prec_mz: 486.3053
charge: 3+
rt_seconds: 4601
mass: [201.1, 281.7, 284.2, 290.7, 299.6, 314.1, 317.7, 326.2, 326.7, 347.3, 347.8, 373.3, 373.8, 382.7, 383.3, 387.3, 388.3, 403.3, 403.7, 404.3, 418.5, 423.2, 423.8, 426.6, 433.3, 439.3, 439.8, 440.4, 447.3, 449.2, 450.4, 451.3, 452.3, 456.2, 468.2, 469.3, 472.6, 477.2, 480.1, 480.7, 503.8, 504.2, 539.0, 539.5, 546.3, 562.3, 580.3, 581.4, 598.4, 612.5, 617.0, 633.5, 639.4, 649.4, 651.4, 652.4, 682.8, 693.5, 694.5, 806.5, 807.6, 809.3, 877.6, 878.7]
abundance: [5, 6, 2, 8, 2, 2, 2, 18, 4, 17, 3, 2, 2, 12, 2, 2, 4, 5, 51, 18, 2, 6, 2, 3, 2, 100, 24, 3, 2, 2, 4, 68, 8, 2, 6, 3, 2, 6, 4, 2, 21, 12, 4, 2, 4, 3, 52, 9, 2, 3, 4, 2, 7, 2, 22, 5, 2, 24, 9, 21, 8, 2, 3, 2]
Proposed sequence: (+304.21)-QLFLAEK(+304.21)
Posterior probability: 0.99
Modified residues: a TMTpro tag on the N-terminus and a TMTpro tag on K7 | Calculated mass: 1455.8946 Da | Precursor mass error: -0.4 ppm | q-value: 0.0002 | Protein: Pyrrolo-quinoline quinone repeat domain-containing protein (KY5_3346c, A0A291QA89) | Measured neutral mass: 1455.894 Da
Ion assignments:
451.3,y1
580.3,y2
290.7,y2(2+)
651.4,y3
326.2,y3(2+)
382.7,y4(2+)
546.3,b2
693.5,b3
347.3,b3(2+)
806.5,b4
403.7,b4(2+)
877.6,b5
439.3,b5(2+)
503.8,b6(2+)
562.3,y2-H2O
452.3,y1 13C
581.4,y2 13C
652.4,y3 13C
694.5,b3 13C
807.6,b4 13C
878.7,b5 13C

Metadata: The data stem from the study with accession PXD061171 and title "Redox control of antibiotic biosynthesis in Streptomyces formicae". Source organism: Streptomyces formicae. Sample details: material: whole-cell biomass; medium: SFM agar; time: 5 days growth. The proteins had been digested by trypsin. Measured on Orbitrap Eclipse (CID). Fragment m/z values are accurate only to about 0.5.